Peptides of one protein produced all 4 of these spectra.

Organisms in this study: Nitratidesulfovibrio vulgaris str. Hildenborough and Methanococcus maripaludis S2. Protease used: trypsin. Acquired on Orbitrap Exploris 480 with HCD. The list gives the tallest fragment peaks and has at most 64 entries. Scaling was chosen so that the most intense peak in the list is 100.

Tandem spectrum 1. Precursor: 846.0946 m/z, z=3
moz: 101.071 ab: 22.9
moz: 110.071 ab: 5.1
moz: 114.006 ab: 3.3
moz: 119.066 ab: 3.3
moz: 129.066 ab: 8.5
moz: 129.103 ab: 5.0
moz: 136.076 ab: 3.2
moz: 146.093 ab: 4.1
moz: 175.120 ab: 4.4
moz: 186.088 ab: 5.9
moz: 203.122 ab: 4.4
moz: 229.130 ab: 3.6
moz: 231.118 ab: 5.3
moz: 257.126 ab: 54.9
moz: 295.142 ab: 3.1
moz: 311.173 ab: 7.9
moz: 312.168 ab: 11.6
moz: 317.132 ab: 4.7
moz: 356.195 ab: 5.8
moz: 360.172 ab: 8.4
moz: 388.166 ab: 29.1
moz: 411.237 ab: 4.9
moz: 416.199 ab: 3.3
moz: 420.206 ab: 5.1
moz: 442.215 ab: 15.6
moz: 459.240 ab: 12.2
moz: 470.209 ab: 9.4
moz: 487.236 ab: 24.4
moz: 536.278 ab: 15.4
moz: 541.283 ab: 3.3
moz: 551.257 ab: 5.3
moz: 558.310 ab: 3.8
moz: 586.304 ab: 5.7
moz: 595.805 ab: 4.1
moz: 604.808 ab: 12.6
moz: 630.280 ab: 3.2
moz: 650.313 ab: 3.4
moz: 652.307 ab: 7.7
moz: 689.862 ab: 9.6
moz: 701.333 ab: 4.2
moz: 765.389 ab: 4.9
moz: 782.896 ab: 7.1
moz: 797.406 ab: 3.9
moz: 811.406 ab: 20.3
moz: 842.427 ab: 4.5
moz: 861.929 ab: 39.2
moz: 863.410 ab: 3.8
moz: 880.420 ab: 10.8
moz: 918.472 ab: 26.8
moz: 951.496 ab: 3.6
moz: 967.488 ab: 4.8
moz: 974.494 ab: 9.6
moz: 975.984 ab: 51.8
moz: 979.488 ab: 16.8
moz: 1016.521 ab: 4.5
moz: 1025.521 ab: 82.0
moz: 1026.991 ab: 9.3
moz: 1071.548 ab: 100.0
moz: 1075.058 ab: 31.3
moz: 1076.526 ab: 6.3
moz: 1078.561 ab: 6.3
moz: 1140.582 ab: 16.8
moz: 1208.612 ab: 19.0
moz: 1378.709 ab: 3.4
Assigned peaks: y_10 1071.548; y_20^2+ 1025.521; b_3 257.126; y_19^2+ 975.984; y_17^2+ 861.929; y_21^2+ 1075.058; b_4 388.166; y_18^2+ 918.472; b_5 487.236; a_2 101.071; y_16^2+ 811.406; y_11 1208.612; y_22^2+ 1140.582; y_10^2+ 536.278; y_11^2+ 604.808; a_5 459.240; y_13^2+ 689.862; y_9 974.494; b_5-17 470.209; b_2 129.066; a_4 360.172; y_15^2+ 782.896; GQ internal 186.088; b_6 586.304; MV internal 231.118; imm. H 110.071; y_4 420.206; GQM internal 317.132; y_20-18^2+ 1016.521; MV-28 internal 203.122; y_1 175.120; b_7 701.333; a_6 558.310; a_3 229.130; y_13 1378.709; y_6 650.313; GQMV internal 416.199
Match: AGQMVVDITGGEGIHPPNLMVGGMR (0.99)

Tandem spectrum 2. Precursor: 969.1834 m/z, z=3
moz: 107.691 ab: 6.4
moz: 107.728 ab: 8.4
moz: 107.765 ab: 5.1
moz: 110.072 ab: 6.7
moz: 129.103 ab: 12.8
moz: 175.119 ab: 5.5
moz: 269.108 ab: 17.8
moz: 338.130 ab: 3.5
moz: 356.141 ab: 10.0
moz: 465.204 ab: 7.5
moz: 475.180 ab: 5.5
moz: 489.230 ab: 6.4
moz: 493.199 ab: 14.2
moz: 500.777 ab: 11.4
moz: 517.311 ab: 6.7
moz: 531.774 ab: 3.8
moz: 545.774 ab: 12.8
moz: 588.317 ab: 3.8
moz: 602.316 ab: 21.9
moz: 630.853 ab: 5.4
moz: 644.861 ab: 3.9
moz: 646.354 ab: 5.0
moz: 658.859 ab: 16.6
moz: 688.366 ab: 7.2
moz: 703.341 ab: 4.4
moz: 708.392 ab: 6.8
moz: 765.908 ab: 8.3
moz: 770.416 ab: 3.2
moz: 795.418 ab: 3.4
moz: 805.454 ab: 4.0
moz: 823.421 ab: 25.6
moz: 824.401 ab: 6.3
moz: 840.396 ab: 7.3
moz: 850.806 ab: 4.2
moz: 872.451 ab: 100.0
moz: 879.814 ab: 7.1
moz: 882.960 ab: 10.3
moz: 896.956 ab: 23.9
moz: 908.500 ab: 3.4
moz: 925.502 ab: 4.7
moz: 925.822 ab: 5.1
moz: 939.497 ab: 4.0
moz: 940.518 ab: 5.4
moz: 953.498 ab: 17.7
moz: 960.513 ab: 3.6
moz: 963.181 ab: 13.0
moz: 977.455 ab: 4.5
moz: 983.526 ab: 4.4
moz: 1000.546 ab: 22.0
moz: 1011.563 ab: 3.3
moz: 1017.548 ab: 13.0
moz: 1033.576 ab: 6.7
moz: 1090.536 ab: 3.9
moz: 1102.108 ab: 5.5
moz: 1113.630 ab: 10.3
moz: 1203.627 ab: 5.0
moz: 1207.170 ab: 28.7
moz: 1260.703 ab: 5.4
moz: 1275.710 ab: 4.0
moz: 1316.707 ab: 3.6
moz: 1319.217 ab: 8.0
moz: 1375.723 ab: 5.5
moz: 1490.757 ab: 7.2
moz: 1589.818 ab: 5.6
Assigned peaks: y_8 872.451; y_21^2+ 1207.170; b_14^2+ 823.421; b_15^2+ 896.956; y_9 1000.546; b_10^2+ 602.316; b_2 269.108; b_16^2+ 953.498; b_11^2+ 658.859; b_4 493.199; precursor-18^3+ 963.181; b_17^2+ 1017.548; b_9^2+ 545.774; y_9^2+ 500.777; y_10 1113.630; b_3 356.141; b_13^2+ 765.908; y_23^2+ 1319.217; a_4 465.204; b_7 840.396; y_12^2+ 688.366; y_13 1490.757; y_23^3+ 879.814; b_12^2+ 708.392; y_5 517.311; y_18^2+ 1033.576; imm. H 110.072; b_8^2+ 489.230; y_14 1589.818; y_12 1375.723; y_1 175.119; y_19^2+ 1102.108; y_11^2+ 630.853; y_11 1260.703; b_10 1203.627; y_6 646.354; y_24^3+ 925.502; b_8 977.455; b_6 703.341; y_9-17 983.526; y_22^3+ 850.806; y_22^2+ 1275.710; b_9 1090.536; b_11 1316.707; b_3-18 338.130; y_14^2+ 795.418; y_16^2+ 908.500
Match: MHSHPLHHLLIVDDFLKPEEAGTLR (0.99)

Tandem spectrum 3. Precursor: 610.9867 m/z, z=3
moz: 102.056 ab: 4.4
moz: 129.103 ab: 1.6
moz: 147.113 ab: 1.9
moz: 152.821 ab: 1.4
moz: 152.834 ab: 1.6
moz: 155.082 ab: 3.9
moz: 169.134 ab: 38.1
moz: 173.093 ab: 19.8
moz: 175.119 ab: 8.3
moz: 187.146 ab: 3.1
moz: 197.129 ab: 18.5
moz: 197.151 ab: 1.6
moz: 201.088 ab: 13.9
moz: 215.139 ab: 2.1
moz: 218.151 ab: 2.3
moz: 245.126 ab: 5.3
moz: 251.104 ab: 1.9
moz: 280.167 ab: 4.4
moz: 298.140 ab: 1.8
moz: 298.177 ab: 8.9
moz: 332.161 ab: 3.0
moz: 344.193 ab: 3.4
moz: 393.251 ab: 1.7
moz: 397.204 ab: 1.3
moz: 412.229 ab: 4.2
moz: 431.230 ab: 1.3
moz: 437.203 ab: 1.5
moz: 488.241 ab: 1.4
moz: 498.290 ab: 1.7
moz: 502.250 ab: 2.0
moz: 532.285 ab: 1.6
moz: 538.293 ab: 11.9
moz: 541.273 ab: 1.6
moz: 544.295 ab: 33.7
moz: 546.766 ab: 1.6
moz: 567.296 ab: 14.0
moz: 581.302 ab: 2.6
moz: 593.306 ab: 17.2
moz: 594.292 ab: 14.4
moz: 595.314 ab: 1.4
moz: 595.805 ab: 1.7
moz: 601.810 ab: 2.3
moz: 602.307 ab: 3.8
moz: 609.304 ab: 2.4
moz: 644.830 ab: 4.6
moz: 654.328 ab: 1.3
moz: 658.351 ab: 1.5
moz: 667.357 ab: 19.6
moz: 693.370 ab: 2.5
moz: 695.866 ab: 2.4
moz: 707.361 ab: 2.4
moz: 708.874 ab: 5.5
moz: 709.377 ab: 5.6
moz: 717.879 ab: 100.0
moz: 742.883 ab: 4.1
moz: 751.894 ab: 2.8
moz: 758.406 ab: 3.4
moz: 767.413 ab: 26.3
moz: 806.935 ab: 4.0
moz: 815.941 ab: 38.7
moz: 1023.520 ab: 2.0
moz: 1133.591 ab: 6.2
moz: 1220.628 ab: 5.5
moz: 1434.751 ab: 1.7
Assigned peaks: y_13^2+ 717.879; y_15^2+ 815.941; PV-28 internal 169.134; y_15^3+ 544.295; y_14^2+ 767.413; a_2 173.093; y_12^2+ 667.357; PV internal 197.129; y_10^2+ 567.296; b_2 201.088; PVT internal 298.177; y_10 1133.591; y_13-18^2+ isotope 709.377; y_11 1220.628; y_13-18^2+ 708.874; PVT-18 internal 280.167; imm. E 102.056; y_4 412.229; y_15-18^2+ 806.935; y_14-18^2+ 758.406; TI-28 internal 187.146; y_11-18^2+ 601.810; y_2 218.151; TI internal 215.139; y_1 147.113; b_3 298.140; y_13 1434.751; y_5 541.273; y_1-18 129.103; y_12-18^2+ 658.351
Match: AEPVTISPTTRHEGHAK (0.90)

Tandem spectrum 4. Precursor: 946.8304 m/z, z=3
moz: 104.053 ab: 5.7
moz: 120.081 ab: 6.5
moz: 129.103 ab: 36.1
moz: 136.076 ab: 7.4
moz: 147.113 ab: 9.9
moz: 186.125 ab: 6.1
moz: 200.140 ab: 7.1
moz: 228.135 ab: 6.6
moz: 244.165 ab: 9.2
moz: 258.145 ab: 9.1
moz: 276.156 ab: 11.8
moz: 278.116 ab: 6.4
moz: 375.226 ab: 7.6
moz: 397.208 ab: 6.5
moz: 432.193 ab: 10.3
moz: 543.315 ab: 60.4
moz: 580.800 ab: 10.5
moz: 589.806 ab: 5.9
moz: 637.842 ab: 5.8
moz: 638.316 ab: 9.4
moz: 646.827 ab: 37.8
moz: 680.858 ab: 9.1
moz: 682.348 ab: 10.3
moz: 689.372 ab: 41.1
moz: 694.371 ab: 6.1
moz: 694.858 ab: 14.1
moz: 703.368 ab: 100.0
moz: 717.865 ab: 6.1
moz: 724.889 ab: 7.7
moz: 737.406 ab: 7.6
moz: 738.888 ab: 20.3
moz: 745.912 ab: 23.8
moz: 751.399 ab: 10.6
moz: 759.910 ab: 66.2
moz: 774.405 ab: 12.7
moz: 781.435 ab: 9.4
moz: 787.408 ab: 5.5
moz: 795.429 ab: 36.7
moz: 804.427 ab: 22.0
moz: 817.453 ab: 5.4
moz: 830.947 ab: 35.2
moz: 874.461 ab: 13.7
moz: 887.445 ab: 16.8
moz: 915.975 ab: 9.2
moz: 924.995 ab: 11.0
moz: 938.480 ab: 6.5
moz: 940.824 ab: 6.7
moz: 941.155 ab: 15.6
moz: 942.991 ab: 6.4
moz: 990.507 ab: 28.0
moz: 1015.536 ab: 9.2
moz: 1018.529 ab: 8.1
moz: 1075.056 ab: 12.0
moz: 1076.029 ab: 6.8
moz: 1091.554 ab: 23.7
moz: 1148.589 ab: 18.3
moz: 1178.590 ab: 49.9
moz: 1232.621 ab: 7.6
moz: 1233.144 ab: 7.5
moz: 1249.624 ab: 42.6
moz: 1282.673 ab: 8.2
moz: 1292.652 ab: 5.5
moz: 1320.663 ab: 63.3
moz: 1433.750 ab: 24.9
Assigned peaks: b_12^2+ 703.368; b_13^2+ 759.910; y_12 1320.663; y_5 543.315; y_11 1249.624; b_11^2+ 646.827; b_14^2+ 795.429; y_1-18 129.103; b_15^2+ 830.947; y_8 990.507; y_13 1433.750; y_9 1091.554; y_7 804.427; b_20^2+ 1148.589; b_8 887.445; precursor-17^3+ 941.155; b_12-17^2+ 694.858; b_16^2+ 874.461; b_19^2+ 1075.056; y_2 276.156; b_17^2+ 924.995; b_13-17^2+ 751.399; b_10-18^2+ 580.800; b_4 432.193; y_1 147.113; b_11-17^2+ 638.316; b_9 1015.536; b_17-18^2+ 915.975; y_2-18 258.145; y_3 375.226; b_22^2+ 1232.621; imm. Y 136.076; NI-28 internal 200.140; precursor-18^3+ 940.824; NI internal 228.135; PAVE internal 397.208; imm. F 120.081; YN internal 278.116; GK internal 186.125; b_10^2+ 589.806; imm. M 104.053; y_7-17 787.408; b_11 1292.652
Match: MGKDGRIEKYNIIAASTWNFPAVEK (0.99)

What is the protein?
Coenzyme F420 hydrogenase subunit alpha (fruA, Q6LXG9, Methanococcus maripaludis).

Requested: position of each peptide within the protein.
AEPVTISPTTRHEGHAK (2-18), MHSHPLHHLLIVDDFLKPEEAGTLR (103-127), AGQMVVDITGGEGIHPPNLMVGGMR (140-164), MGKDGRIEKYNIIAASTWNFPAVEK (347-371).

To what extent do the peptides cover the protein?
The sequence coverage is 92 of 414 residues, equal to 22%.